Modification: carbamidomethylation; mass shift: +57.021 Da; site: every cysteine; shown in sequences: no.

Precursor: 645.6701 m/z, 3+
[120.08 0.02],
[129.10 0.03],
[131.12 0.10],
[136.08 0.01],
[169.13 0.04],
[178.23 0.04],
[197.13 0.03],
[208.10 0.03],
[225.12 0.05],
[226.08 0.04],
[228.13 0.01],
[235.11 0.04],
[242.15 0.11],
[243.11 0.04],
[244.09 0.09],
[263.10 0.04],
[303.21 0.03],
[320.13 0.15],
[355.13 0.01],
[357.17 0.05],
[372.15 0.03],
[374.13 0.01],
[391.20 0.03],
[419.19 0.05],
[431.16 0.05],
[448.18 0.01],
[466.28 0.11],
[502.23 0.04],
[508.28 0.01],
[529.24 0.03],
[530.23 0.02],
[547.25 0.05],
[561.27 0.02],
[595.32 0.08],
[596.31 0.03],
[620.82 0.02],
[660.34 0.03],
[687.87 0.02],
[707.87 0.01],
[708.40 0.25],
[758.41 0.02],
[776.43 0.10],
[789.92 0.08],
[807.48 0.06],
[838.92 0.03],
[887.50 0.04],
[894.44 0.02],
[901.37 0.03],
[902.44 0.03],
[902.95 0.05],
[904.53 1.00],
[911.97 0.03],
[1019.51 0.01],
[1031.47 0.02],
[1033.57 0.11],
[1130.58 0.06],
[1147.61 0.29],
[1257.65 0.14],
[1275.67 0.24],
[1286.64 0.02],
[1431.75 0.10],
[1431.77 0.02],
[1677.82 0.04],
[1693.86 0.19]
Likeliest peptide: IQDFGVQNEPVLEYRK - 99%
Mods: none
Formula: C87H135N23O27
Theoretical neutral mass: 1933.9898 Da
Precursor mass error: -0.7 ppm
Explained intensity: 83%
Backbone bonds with an ion: 13 of 15
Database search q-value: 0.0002
Organism: Trichoplusia ni
Neutral mass: 1933.988 Da
Fragment annotation: {"120.08": "immonium F", "129.10": "y1-18", "136.08": "immonium Y", "169.13": "int. PV-28", "197.13": "int. PV", "225.12": "b2-17", "228.13": "int. VQ", "235.11": "int. DF-28", "242.15": "b2", "243.11": "int. QN", "244.09": "int. QD", "263.10": "int. DF", "303.21": "y2", "320.13": "int. DFG", "357.17": "b3", "372.15": "int. QNE", "419.19": "int. DFGV", "448.18": "int. QDFG", "466.28": "y3", "508.28": "y8-18^2", "561.27": "b5", "595.32": "y4", "660.34": "b6", "687.87": "y11^2", "707.87": "y12-17^2", "708.40": "y5", "789.92": "y13^2", "807.48": "y6", "838.92": "y14-17^2", "887.50": "y7-17", "902.44": "b8", "902.95": "y15-17^2", "904.53": "y7", "1031.47": "b9", "1033.57": "y8", "1130.58": "y9-17", "1147.61": "y9", "1257.65": "y10-18", "1275.67": "y10", "1431.75": "y12", "1693.86": "y14"}

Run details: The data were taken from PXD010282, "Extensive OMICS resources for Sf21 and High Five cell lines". The study covers Spodoptera frugiperda and Trichoplusia ni. Experimental condition: strain: High Five; material: cells; extract: tryptic peptides, high pH reversed-phase prefractionated; method: MaxQuant Andromeda peak list, HCD FTMS. Protease for the digest: trypsin. Charge deconvolution was applied to those fragments whose charge was readable.